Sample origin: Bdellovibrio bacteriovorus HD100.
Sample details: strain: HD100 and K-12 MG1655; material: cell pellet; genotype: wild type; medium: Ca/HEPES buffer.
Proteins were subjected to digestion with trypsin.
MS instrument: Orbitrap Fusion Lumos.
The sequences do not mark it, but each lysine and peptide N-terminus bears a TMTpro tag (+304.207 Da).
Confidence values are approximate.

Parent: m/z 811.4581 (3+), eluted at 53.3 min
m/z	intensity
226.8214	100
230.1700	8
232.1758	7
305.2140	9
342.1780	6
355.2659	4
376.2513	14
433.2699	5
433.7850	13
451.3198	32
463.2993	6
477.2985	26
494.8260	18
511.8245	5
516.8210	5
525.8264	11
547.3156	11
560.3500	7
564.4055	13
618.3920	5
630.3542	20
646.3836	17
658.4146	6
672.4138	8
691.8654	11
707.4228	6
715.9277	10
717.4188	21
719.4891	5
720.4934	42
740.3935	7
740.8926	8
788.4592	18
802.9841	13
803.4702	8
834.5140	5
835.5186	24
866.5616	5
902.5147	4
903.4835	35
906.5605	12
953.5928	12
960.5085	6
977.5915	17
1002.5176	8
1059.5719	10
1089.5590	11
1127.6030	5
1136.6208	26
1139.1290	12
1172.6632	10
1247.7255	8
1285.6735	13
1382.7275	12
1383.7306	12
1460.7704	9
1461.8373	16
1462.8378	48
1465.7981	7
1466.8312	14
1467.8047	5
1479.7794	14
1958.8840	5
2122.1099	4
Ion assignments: y6 630.3542 | y10 1002.5176 | y11 +S 1089.5590 | y13 +PV 1285.6735 | y14 +P 1382.7275 | y14 2+ 691.8654 | y15 +P 1479.7794 | y15 2+ 740.3935 | b2 +KE 866.5616 | b2 2+ 433.7850 | b3 +S 953.5928 | b3 2+ 477.2985 | b4 2+ +P 525.8264 | b7 2+ +PPV 672.4138 | b8 2+ +S 715.9277 | y3-NH3 342.1780 | b4-H2O 2+ 516.8210 | b8-NH3 2+ 707.4228 | cleaved tag 305.2140 | y15 2+ M+1 740.8926 | y14 M+1 1383.7306
Top hit: KESPPPVSVSADVATPSR, strong
Modified residues: only the fixed ones
Chemical formula: C94[13C]14H180N24[15N]4O34
Mass error: -1.8 ppm
Species: Bdellovibrio bacteriovorus
Another precursor seems to contribute: AGNVAADGVIK (2+), giving b2 433.2699 | y1 451.3198 | b3 547.3156 | y2 564.4055 | b4 646.3836 | b5 717.4188 | y4 720.4934 | b6 788.4592 | y5 835.5186 | b7 903.4835 | y6 906.5605 | b8 960.5085 | y7 977.5915 | b9 1059.5719 | b10 1172.6632 | y10 1247.7255